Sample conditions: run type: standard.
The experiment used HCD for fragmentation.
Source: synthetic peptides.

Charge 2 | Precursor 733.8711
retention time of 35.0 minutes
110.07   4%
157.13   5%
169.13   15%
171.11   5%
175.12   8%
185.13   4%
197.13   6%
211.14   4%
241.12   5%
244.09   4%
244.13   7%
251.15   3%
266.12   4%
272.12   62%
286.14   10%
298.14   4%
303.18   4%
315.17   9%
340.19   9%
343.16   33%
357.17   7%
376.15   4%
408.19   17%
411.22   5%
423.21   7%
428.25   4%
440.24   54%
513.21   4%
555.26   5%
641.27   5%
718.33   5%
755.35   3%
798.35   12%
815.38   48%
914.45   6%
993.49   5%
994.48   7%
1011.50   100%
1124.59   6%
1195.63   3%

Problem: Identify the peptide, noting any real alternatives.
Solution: GDVALPVPYDHQR
Probability correct: 99%

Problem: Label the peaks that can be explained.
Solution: 110.07 [immonium H]; 157.13 [internal-AL-28]; 169.13 [internal-PV-28]; 171.11 [internal-VA]; 175.12 [y(1)]; 185.13 [internal-AL]; 197.13 [internal-PV]; 211.14 [internal-LP]; 244.13 [a(3)]; 266.12 [internal-HQ]; 272.12 [b(3)]; 286.14 [internal-DVA]; 303.18 [y(2)]; 315.17 [a(4)]; 343.16 [b(4)]; 376.15 [internal-PYD]; 408.19 [y(6)^2]; 423.21 [y(3)-17]; 440.24 [y(3)]; 513.21 [internal-PYDH]; 555.26 [y(4)]; 641.27 [internal-PYDHQ]; 718.33 [y(5)]; 798.35 [y(6)-17]; 815.38 [y(6)]; 914.45 [y(7)]; 993.49 [y(8)-18]; 994.48 [y(8)-17]; 1011.50 [y(8)]; 1124.59 [y(9)]; 1195.63 [y(10)]

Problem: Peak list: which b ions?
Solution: b3 and b4.